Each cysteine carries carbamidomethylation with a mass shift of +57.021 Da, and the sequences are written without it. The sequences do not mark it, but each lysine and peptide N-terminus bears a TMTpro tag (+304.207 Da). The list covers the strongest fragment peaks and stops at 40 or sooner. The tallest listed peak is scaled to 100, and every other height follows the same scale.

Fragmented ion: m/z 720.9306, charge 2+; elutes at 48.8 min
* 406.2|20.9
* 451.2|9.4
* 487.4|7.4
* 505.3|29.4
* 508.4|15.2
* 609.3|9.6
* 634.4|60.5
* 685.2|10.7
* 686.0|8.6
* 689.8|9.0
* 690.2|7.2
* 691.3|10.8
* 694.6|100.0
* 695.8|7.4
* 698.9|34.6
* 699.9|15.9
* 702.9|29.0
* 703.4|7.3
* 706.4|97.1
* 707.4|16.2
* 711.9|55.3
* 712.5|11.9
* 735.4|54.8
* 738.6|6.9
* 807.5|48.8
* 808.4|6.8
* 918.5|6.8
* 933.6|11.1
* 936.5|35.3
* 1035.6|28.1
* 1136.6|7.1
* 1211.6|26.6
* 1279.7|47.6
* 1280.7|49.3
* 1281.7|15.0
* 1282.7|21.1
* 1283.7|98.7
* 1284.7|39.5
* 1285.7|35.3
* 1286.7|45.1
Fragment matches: {"706.4": "y4", "634.4": "b3", "711.9": "precursor-H2O++", "735.4": "b4", "807.5": "y5", "936.5": "y6", "505.3": "b2", "1035.6": "y7", "406.2": "b1", "707.4": "y4 iso1", "508.4": "y2", "933.6": "b6", "609.3": "y3", "451.2": "y1", "487.4": "b2-H2O", "808.4": "y5 iso1", "918.5": "y6-H2O"}
Putative IDs:
1) TVETPTGK - 99%
Mods: only the fixed ones | Elemental formula: C51[13C]14H111N11[15N]4O20 | Calculated monoisotopic mass: 1439.8481 Da | Cleavages seen: 7 of 7 | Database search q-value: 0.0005 | From protein: Putative secreted protein (KY5_3294c, A0A291Q9K9) | Protein positions: 176-183 | Species: Streptomyces formicae | Neutral mass: 1439.847 Da

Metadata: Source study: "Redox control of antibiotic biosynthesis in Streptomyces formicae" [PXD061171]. Taxonomy: Streptomyces formicae. Recorded for this sample: material: whole-cell biomass; medium: SFM agar; time: 5 days growth. Enzymatic digestion was performed using trypsin. Peptides were fragmented with CID and the spectra were recorded on Orbitrap Eclipse. Low-resolution MS/MS; allow 0.5 m/z on fragment masses.